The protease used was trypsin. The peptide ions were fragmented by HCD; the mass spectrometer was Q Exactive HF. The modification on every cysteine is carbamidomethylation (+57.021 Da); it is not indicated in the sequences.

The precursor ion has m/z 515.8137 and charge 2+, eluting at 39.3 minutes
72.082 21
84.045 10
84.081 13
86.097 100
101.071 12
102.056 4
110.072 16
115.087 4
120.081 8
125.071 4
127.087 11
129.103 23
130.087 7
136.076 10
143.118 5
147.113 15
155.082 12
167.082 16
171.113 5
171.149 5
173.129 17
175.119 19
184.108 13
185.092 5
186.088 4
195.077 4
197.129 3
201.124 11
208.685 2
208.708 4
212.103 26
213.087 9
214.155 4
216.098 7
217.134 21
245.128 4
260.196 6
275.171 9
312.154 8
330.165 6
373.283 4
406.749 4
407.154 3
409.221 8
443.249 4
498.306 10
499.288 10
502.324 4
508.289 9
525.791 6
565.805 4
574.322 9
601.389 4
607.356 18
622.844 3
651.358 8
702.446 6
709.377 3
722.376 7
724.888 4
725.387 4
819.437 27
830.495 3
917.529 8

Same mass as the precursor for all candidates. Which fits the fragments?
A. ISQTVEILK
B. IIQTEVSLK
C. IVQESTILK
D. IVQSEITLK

Answer: A (ISQTVEILK). b and y ions with a match: 9 for A, 3 for B, 4 for C and 3 for D.

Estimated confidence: 99%
Assigned peaks: Imm-L/I at 86.097, y(1)-H2O+ at 129.103, Imm-V at 72.082, a(2)+ at 173.129, y(1)+ at 147.113, Imm-K-NH3 at 84.081, Imm-Q at 101.071, b(2)+ at 201.124, Imm-E-H2O at 84.045, y(8)+ at 917.529, b(3)-NH3+ at 312.154, y(1)-NH3+ at 130.087, y(6)+ at 702.446, y(2)+ at 260.196, int(TVE) at 330.165, y(5)+ at 601.389, y(7)-H2O++ at 406.749, y(4)+ at 502.324, y(3)+ at 373.283, Imm-E at 102.056, int(TVEI) at 443.249, y(7)+ at 830.495